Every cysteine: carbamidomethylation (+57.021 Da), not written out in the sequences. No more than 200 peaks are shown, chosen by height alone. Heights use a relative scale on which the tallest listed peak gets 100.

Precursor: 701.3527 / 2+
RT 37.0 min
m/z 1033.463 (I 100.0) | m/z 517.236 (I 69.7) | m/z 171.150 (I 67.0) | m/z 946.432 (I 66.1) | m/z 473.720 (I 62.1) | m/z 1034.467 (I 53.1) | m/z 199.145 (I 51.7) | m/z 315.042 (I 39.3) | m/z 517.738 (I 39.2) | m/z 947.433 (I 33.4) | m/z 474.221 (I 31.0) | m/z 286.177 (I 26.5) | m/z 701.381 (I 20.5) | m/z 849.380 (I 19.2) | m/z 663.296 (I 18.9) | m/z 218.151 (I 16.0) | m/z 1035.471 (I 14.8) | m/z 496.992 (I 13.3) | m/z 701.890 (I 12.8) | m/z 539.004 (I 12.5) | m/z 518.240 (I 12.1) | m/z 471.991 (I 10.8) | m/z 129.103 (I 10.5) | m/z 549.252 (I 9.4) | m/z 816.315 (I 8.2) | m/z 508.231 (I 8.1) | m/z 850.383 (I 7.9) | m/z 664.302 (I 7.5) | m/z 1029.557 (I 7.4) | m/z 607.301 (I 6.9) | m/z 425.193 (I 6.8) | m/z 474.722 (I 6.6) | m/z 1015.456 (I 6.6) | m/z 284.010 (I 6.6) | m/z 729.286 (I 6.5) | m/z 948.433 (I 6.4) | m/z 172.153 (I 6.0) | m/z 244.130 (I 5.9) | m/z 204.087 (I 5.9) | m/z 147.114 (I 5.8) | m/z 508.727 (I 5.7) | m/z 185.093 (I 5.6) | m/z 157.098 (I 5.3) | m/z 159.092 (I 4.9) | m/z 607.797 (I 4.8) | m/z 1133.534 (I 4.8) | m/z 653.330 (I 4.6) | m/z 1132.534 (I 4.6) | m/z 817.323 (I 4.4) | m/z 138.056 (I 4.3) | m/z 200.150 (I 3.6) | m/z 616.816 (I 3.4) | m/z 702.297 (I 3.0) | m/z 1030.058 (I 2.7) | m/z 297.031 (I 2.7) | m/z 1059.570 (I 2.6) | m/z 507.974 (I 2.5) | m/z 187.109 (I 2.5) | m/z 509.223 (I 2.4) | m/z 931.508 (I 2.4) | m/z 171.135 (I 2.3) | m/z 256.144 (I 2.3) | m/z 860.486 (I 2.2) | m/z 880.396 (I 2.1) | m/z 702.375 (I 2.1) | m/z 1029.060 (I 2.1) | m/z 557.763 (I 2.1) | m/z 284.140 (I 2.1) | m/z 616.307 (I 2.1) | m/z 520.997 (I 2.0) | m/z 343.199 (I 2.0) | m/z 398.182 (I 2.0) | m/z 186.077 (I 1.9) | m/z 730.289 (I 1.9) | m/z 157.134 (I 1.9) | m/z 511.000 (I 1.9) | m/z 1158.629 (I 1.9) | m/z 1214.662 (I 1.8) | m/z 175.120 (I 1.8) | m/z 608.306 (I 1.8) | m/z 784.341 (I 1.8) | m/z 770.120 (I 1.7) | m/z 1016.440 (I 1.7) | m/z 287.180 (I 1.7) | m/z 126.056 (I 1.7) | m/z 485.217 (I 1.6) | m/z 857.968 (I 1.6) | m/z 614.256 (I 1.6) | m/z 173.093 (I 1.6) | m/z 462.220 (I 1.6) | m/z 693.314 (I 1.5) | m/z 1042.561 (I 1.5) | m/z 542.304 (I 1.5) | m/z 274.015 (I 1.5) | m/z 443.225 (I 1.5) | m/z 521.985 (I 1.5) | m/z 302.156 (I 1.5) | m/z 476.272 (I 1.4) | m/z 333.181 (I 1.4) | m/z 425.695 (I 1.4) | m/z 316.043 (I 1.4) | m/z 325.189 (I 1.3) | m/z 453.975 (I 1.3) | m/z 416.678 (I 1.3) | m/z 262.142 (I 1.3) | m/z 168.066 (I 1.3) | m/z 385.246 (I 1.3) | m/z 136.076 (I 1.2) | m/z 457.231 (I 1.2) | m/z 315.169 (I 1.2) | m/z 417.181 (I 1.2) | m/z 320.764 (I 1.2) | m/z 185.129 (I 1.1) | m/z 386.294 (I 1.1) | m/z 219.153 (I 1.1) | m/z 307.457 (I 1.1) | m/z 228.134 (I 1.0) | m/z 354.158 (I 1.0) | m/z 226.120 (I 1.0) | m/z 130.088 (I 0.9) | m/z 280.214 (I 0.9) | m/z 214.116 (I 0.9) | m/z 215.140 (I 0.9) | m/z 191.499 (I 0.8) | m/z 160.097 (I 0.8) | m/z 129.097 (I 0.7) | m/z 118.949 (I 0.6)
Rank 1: K[+42.0106]VVSPWNSEDAK
Confidence: 70%
Alternative assignments: [+42.0106]-KVVSPWNSEDAK [20%]
Source protein: Pyruvate dehydrogenase E1 component subunit beta, mitochondrial (PDHB, P11177)
Protein's organism: Homo sapiens
Identified fragments (top candidate): 129.103 [y1-H2O], 130.088 [y1-NH3], 147.114 [y1], 157.098 [internal-SP-CO], 159.092 [imm. W], 160.097 [imm. W 13C], 171.150 [internal-VV-CO], 172.153 [internal-VV-CO 13C], 185.093 [internal-SP], 187.109 [internal-VS], 199.145 [internal-VV], 200.150 [internal-VV 13C], 218.151 [y2], 219.153 [y2 13C], 256.144 [internal-PW-CO], 284.140 [internal-PW], 286.177 [internal-VVS], 287.180 [internal-VVS 13C], 315.169 [y3-H2O], 333.181 [y3], 398.182 [internal-PWN], 416.678 [y7-NH3²⁺], 417.181 [y7-NH3²⁺ 13C], 425.193 [y7²⁺], 425.695 [y7²⁺ 13C], 462.220 [y4], 473.720 [y8²⁺], 474.221 [y8²⁺ 13C], 474.722 [y8²⁺ 13C2], 485.217 [internal-SPWN], 508.231 [y9-H2O²⁺], 508.727 [y9-NH3²⁺], 509.223 [y9-NH3²⁺ 13C], 517.236 [y9²⁺], 517.738 [y9²⁺ 13C], 518.240 [y9²⁺ 13C2], 549.252 [y5], 557.763 [y10-H2O²⁺], 607.301 [y11-H2O²⁺], 607.797 [y11-H2O²⁺ 13C], 614.256 [internal-PWNSE], 616.307 [y11²⁺], 663.296 [y6], 664.302 [y6 13C], 729.286 [internal-PWNSED], 730.289 [internal-PWNSED 13C], 849.380 [y7], 850.383 [y7 13C], 946.432 [y8], 947.433 [y8 13C], 948.433 [y8 13C2], 1015.456 [y9-H2O], 1016.440 [y9-NH3], 1033.463 [y9], 1034.467 [y9 13C], 1035.471 [y9 13C2], 1132.534 [y10], 1133.534 [y10 13C]

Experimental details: Species sampled: Homo sapiens. The technique used to fragment the peptides was HCD.